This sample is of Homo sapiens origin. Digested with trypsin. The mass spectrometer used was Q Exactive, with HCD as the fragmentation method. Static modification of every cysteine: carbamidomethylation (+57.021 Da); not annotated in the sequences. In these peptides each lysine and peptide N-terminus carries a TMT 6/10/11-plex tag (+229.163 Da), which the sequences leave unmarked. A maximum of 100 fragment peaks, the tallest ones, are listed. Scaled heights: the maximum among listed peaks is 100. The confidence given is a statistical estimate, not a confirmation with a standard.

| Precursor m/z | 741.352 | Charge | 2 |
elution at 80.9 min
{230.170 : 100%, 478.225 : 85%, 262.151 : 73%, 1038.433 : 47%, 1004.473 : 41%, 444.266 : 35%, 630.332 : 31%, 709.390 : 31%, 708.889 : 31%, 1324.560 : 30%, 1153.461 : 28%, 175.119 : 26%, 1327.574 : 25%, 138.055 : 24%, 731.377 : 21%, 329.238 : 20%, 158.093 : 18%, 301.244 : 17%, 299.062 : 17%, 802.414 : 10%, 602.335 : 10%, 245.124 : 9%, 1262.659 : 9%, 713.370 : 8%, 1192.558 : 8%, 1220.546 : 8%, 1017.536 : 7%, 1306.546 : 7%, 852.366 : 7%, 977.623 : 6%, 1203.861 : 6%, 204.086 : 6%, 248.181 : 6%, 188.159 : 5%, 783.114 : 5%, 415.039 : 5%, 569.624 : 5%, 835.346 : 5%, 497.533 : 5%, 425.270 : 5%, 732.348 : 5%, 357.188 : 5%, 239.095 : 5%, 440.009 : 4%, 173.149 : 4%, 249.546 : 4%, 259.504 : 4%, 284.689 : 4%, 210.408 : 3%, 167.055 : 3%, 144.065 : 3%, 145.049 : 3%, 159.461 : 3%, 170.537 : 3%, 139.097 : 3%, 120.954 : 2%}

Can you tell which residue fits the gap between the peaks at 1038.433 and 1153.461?
The residue matching the gap of 115.028 is aspartate (D), residue mass 115.027.

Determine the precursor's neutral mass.
1480.689 Da = 2 × (m/z − 1.00728).

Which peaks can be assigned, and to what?
158.09 y1-17 | 175.12 y1 | 230.17 tag ion | 245.12 y2-17 | 262.15 y2 | 301.24 a1 | 329.24 b1 | 444.27 b2 | 478.23 y4 | 602.34 a4 | 630.33 b4 | 713.37 b5-18 | 731.38 b5 | 732.35 precursor-18(2+) | 802.41 b6 | 835.35 y8-17 | 852.37 y8 | 1004.47 b8 | 1038.43 y10 | 1153.46 y11 | 1192.56 a10 | 1220.55 b10

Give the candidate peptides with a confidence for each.
VDGETASDSESR, probability 0.99

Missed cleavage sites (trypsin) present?
Count: 0.

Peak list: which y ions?
y1, y2, y4, y8, y10 and y11.

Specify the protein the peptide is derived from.
Phosphatidate cytidylyltransferase 2 (CDS2, O95674), residues 27 to 38.

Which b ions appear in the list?
b1, b2, b4, b5, b6, b8 and b10.